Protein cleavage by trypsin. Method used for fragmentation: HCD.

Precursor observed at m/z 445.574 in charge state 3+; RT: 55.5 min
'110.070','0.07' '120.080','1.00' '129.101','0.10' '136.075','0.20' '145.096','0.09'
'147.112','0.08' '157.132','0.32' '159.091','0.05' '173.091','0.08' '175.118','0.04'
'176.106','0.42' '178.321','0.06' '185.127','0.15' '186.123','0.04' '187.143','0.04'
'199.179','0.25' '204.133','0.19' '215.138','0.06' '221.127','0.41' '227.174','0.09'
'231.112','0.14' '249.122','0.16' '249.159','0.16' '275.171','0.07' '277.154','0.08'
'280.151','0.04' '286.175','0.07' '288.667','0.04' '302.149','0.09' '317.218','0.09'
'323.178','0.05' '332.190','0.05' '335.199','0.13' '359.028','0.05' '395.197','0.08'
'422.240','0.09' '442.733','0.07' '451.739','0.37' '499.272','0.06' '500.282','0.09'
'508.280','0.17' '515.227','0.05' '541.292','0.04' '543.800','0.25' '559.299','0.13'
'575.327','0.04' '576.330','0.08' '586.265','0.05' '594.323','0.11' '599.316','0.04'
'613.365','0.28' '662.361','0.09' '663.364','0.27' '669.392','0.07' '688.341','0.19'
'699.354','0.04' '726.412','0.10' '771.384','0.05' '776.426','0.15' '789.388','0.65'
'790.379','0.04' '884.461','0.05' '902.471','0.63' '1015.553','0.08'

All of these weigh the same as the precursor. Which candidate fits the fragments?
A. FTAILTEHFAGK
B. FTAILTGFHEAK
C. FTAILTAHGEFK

Answer A: FTAILTEHFAGK.

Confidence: confident, 99%
Ion assignments:
Imm-H	110.070
Imm-F	120.080
y1-H2O	129.101
internal TA-CO	145.096
y1	147.112
internal AI-CO	157.132
internal TA	173.091
internal AI	185.127
y2-H2O	186.123
internal LT-CO	187.143
internal IL-CO	199.179
y2	204.133
internal LT	215.138
a2	221.127
internal IL	227.174
b2-H2O	231.112
b2	249.122
y3	275.171
y5(2+)	280.151
internal TAI	286.175
b3-H2O	302.149
y7(2+)	395.197
y4	422.240
y8-H2O(2+)	442.733
y8(2+)	451.739
y9-H2O(2+)	499.272
y9(2+)	508.280
internal TEHF	515.227
y10(2+)	543.800
y5	559.299
y11(2+)	594.323
y6	688.341
y7-H2O	771.384
b7	776.426
y7	789.388
y8-H2O	884.461
y8	902.471
y9	1015.553